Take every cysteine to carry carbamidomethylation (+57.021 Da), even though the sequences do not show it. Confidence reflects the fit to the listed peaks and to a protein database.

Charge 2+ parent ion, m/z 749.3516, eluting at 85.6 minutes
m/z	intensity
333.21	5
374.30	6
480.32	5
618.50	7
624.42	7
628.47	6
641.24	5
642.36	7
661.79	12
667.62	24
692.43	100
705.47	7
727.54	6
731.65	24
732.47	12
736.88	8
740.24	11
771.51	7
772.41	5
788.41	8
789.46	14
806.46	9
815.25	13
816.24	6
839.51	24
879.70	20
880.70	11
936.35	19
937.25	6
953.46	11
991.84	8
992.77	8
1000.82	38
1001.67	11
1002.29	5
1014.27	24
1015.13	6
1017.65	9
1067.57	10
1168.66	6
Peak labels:
333.21: y3
480.32: y4
692.43: y6
839.51: y7
953.46: y8
1067.57: y9
1168.66: y10
806.46: b7
642.36: b6-NH3
788.41: b7-H2O
789.46: b7-NH3
740.24: precursor-H2O++
Candidates:
1. LSETNNFPDFTGR, 99%
Protein match: Glutamate synthase, small subunit (gltD, A0A0H3K6D0)
Residues: 92-104
Neutral mass: 1496.689 Da
Stretches of unproven order: L1-E3, P8-D9, T11-R13

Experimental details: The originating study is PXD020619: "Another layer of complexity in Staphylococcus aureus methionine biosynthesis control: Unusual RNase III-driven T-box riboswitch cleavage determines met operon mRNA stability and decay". Sample from Staphylococcus aureus subsp. aureus str. Newman. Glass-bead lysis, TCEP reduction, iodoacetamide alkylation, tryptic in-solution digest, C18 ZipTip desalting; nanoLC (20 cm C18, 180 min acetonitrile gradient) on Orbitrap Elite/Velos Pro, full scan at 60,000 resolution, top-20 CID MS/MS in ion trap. Digestion of the proteins employed trypsin. Precursors were fragmented using CID. Fragments were measured at unit resolution, so match them within 0.5 m/z.